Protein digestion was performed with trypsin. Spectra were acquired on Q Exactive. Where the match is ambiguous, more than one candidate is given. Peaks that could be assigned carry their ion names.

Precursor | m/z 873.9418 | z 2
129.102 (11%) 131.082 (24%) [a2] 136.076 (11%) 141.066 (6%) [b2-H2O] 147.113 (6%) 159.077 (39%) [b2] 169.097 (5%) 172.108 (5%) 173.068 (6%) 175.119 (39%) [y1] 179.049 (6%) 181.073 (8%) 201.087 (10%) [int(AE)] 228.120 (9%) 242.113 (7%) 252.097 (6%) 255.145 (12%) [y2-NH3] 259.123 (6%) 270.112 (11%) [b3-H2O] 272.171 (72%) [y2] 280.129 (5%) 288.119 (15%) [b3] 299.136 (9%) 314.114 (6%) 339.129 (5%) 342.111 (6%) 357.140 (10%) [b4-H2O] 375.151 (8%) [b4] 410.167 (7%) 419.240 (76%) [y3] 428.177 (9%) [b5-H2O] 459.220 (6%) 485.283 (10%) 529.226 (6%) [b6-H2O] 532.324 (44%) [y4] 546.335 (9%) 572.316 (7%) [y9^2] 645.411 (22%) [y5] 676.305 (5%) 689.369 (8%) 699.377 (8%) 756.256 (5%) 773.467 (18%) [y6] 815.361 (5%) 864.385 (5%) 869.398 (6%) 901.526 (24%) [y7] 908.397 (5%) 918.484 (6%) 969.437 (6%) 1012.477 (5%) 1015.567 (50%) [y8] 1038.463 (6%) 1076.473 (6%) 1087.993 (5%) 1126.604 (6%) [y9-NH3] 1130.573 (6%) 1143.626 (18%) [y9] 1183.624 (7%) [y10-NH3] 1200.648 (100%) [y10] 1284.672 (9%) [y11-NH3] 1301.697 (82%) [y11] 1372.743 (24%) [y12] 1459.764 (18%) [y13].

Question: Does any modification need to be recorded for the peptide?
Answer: No modifications to list.

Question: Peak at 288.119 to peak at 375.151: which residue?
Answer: The match is serine (S): gap 87.032, residue mass 87.032.

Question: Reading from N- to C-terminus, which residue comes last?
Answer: R = arginine.

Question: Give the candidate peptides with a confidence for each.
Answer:
* SAESATGQNQQIIFPR - 99%

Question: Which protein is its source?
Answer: phosphoenolpyruvate carboxykinase (ATP) (PHYPA_020502, A0A2K1J794, Physcomitrium patens), residues 35 to 50.

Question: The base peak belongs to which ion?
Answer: Identity of m/z 1200.648: y10 - the last 10 residues (GQNQQIIFPR), charge 1+.

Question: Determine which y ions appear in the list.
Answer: y1, y2, y3, y4, y5, y6, y7, y8, y9, y10, y11, y12 and y13.